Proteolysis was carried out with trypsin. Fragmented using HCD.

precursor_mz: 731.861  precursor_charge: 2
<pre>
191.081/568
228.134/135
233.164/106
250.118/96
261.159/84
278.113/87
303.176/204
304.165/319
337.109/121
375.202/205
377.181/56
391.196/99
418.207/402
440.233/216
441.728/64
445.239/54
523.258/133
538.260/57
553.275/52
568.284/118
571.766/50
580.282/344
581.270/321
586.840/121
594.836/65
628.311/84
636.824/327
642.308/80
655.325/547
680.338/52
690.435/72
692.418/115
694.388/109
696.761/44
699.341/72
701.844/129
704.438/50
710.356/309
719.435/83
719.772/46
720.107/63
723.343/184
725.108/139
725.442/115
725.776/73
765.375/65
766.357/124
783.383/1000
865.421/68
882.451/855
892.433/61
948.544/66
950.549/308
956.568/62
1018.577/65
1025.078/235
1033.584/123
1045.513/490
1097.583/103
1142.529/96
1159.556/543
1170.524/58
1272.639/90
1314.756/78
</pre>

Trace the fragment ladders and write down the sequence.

For the precursor at m/z 731.861 in charge state 2+, the neutral mass is 1461.707 Da.

From the C-terminus, the y series, with water plus one proton (19.018) as its origin:
y2 303.176: +284.158 = tentatively Q + R, order unknown
y3 440.233: +137.057 = H
y5 655.325: +215.092 = tentatively N + T, or Q + S, order unknown
y6 783.383: +128.058 = Q
y7 882.451: +99.068 = V
y8 1045.513: +163.062 = Y
y9 1159.556: +114.043 = N
y10 1272.639: +113.083 = L/I
Between the last y ion and the whole peptide (MH+): 190.08 = F with the terminal +43.01

b series from the N-terminal end, starting value H+ (1.007):
b1 191.081: +190.074 = F with the terminal +43.01
b2 304.165: +113.084 = L/I
b3 418.207: +114.042 = N
b4 581.270: +163.063 = Y
b5 680.338: +99.068 = V

Result: [Carbamyl]-FLNYVQ(215.092 Da)H(284.158 Da), incomplete where a mass is shown. L = Leu or Ile.

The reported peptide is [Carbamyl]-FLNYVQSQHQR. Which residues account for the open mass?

SQ weighs 215.091, for the gap of 215.092.
QR weighs 284.160, for the gap of 284.158.
Calculated mass 1461.711 Da; observed 1461.707 Da.

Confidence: 99%
Peak identities:
b1	191.08
int LN	228.13
int NY-CO	250.12
int NY	278.11
y2	303.18
b2	304.17
int NYV	377.18
int LNY	391.20
b3	418.21
y3	440.23
y7 2+	441.73
y8 2+	523.26
a4	553.28
b9-H2O 2+	571.77
y9 2+	580.28
b4	581.27
y10-NH3 2+	628.31
y10 2+	636.82
y5	655.33
b5	680.34
p-NH3 2+	723.34
y6-H2O	765.38
y6-NH3	766.36
y6	783.38
y7-NH3	865.42
y7	882.45
y8	1045.51
b9-H2O	1142.53
y9	1159.56
y10	1272.64